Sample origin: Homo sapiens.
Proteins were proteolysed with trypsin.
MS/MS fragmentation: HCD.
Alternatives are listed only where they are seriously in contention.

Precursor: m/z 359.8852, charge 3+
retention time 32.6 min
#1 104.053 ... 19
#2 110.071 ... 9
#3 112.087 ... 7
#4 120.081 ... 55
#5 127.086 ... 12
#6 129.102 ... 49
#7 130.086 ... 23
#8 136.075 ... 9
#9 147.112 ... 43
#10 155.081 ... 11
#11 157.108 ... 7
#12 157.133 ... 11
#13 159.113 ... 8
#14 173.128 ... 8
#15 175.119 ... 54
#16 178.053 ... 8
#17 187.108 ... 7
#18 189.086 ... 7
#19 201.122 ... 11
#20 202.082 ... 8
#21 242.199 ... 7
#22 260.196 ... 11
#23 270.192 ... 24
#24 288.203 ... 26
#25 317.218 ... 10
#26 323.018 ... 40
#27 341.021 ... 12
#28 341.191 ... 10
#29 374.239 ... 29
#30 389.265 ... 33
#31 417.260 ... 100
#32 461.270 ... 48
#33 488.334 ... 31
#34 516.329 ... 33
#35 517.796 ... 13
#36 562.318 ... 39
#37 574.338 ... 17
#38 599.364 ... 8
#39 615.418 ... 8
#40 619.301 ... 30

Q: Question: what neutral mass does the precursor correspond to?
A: Applying (m/z − 1.00728) × 3 yields 1076.634 Da.

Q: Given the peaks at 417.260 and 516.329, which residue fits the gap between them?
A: Here the gap is 99.069, a match for valine (V) with its residue mass of 99.068.

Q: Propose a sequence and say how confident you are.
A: RLFVTSGGLK
Match probability: 0.99
Next best: none

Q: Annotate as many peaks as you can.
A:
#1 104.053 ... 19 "unknown"
#2 110.071 ... 9 "unknown"
#3 112.087 ... 7 "Imm-R-NH3"
#4 120.081 ... 55 "Imm-F"
#5 127.086 ... 12 "b2-NH3++"
#6 129.102 ... 49 "y1-H2O"
#7 130.086 ... 23 "y1-NH3"
#8 136.075 ... 9 "unknown"
#9 147.112 ... 43 "y1"
#10 155.081 ... 11 "unknown"
#11 157.108 ... 7 "unknown"
#12 157.133 ... 11 "unknown"
#13 159.113 ... 8 "y3++"
#14 173.128 ... 8 "internal VT-CO"
#15 175.119 ... 54 "unknown"
#16 178.053 ... 8 "unknown"
#17 187.108 ... 7 "unknown"
#18 189.086 ... 7 "internal TS"
#19 201.122 ... 11 "internal VT"
#20 202.082 ... 8 "internal SGG"
#21 242.199 ... 7 "a2"
#22 260.196 ... 11 "y2"
#23 270.192 ... 24 "b2"
#24 288.203 ... 26 "unknown"
#25 317.218 ... 10 "y3"
#26 323.018 ... 40 "unknown"
#27 341.021 ... 12 "unknown"
#28 341.191 ... 10 "unknown"
#29 374.239 ... 29 "y4"
#30 389.265 ... 33 "a3"
#31 417.260 ... 100 "b3"
#32 461.270 ... 48 "y5"
#33 488.334 ... 31 "a4"
#34 516.329 ... 33 "b4"
#35 517.796 ... 13 "unknown"
#36 562.318 ... 39 "y6"
#37 574.338 ... 17 "unknown"
#38 599.364 ... 8 "b5-H2O"
#39 615.418 ... 8 "unknown"
#40 619.301 ... 30 "unknown"

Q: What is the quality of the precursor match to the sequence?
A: Referenced to the computed m/z of 359.8854, the error is -0.4 ppm.

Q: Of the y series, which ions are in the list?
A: y1, y2, y3, y4, y5 and y6.

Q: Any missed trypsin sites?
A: 1 altogether: after R1.